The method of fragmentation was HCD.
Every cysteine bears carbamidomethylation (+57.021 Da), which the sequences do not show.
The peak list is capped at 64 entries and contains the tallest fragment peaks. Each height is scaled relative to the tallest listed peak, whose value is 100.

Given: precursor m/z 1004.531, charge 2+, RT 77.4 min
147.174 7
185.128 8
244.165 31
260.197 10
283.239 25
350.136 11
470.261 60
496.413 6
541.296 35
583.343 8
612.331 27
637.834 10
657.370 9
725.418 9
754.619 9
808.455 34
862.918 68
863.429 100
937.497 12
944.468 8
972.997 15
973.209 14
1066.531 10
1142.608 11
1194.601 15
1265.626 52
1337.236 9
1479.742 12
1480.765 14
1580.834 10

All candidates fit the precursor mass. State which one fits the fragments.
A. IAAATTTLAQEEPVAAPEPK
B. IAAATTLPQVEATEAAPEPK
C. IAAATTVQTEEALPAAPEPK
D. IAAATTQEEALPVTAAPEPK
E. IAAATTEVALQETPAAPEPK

Selected: A, IAAATTTLAQEEPVAAPEPK.

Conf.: very strong
Matched peaks:
  185.128 b2
  244.165 y2
  470.261 y4
  541.296 y5
  612.331 y6
  725.418 b8-18
  808.455 y8
  937.497 y9
  1066.531 y10
  1194.601 y11
  1265.626 y12
  1479.742 y14
  1580.834 y15